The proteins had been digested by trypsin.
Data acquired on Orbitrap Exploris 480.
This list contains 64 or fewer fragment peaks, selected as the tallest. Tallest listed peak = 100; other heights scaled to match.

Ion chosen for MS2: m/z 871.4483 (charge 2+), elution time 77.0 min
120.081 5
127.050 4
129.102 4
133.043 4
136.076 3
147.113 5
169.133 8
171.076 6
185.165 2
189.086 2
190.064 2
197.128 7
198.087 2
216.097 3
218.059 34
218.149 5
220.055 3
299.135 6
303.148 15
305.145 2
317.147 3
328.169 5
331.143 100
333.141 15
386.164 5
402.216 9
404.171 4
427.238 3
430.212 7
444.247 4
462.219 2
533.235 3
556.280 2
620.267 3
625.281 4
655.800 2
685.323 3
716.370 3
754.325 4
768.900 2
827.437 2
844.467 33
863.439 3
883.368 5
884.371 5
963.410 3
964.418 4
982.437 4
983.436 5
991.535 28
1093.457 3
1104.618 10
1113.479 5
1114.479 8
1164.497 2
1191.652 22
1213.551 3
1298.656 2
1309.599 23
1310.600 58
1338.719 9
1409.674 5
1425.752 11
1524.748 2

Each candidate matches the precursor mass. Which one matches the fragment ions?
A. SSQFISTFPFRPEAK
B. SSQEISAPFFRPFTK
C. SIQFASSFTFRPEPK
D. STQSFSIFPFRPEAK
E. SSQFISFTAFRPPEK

D, peptide STQSFSIFPFRPEAK.

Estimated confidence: almost certain
Identified fragments:
ion	m/z
y(7)	844.47
y(8)	991.54
y(10)	1191.65
y(12)	1425.75
y(9)	1104.62
y(11)	1338.72
b(2)-H2O	171.08
b(3)-H2O	299.14
b(4)-H2O	386.16
y(2)	218.15
F immonium	120.08
y(1)	147.11
y(1)-H2O	129.10
y(4)	444.25
b(5)-H2O	533.24
b(3)	317.15
b(6)-H2O	620.27
b(11)	1298.66
b(2)	189.09
b(13)	1524.75
y(13)-NH3^2	768.90
y(7)-NH3	827.44